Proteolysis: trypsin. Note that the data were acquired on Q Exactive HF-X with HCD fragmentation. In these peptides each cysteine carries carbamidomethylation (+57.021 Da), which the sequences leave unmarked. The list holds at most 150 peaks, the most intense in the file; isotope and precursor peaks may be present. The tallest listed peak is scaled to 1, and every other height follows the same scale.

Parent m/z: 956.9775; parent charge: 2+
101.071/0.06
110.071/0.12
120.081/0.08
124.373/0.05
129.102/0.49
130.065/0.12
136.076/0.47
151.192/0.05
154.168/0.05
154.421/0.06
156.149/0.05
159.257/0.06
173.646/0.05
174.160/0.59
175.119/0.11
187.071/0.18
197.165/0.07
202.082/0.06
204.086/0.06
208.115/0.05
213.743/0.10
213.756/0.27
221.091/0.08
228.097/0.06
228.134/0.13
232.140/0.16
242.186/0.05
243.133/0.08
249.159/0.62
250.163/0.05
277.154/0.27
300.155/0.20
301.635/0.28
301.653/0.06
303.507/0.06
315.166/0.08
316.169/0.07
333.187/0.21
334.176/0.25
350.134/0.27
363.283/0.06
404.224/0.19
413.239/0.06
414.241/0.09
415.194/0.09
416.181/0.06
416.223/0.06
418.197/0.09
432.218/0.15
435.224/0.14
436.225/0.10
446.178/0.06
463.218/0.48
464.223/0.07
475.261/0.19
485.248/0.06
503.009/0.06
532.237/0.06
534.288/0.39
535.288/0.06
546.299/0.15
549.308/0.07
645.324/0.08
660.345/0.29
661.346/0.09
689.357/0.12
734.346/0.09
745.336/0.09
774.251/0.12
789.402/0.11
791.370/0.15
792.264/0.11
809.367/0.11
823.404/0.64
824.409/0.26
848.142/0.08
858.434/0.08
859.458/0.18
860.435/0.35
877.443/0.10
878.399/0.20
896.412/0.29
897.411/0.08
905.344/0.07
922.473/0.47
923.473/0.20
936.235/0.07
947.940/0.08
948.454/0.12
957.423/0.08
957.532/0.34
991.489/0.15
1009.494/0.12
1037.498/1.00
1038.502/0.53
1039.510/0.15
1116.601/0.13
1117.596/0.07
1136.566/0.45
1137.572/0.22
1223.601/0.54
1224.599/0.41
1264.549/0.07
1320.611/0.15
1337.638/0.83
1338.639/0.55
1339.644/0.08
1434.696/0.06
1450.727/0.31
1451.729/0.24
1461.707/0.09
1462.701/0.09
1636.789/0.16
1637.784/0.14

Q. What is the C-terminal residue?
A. Arginine, written R.

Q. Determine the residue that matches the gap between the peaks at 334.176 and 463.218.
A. Taking the difference yields 129.042, in agreement with glutamate (E), residue mass 129.043.

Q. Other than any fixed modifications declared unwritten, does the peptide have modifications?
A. No.

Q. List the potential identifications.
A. LYGELNSVDVYNAAATGR (0.99)

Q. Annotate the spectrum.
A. 175.119 [y1 +R], 232.140 [y2 +G], 333.187 [y3 +T], 404.224 [y4 +A], 475.261 [y5 +A], 546.299 [y6 +A], 660.345 [y7 +N], 823.404 [y8 +Y], 922.473 [y9 +V], 1037.498 [y10 +D], 1136.566 [y11 +V], 1223.601 [y12 +S], 1337.638 [y13 +N], 1450.727 [y14 +L], 1636.789 [y16 +GE], 277.154 [b2 +LY], 334.176 [b3 +G], 463.218 [b4 +E], 1320.611 [y13-NH3], 858.434 [b8-H2O], 249.159 [a2], 435.224 [a4], 948.454 [precursor-NH3^2], 187.071 [GE internal], 202.082 [NS internal], 221.091 [YG internal], 228.134 [LN internal], 243.133 [EL internal], 300.155 [GEL internal], 315.166 [LNS internal], 350.134 [YGE internal], 136.076 [imm. Y], 250.163 [a2 13C], 464.223 [b4 13C], 661.346 [y7 13C], 824.409 [y8 13C], 923.473 [y9 13C], 1038.502 [y10 13C], 1039.510 [y10 13C2], 1137.572 [y11 13C], 1224.599 [y12 13C], 1338.639 [y13 13C], 1339.644 [y13 13C2], 1451.729 [y14 13C], 1637.784 [y16 13C]

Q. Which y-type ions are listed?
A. y1, y2, y3, y4, y5, y6, y7, y8, y9, y10, y11, y12, y13, y14 and y16.

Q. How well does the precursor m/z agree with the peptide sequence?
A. +4.1 ppm, based on a calculated m/z of 956.9736.

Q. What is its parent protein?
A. Collagen alpha-1(IX) chain (LOC108720058, A0A8J0VN26), residues 245 to 262; the same sequence is also encoded elsewhere (other genes: 1).

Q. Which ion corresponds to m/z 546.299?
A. Ion y6 is the peak at m/z 546.299: the last 6 residues (AAATGR), charge 1+.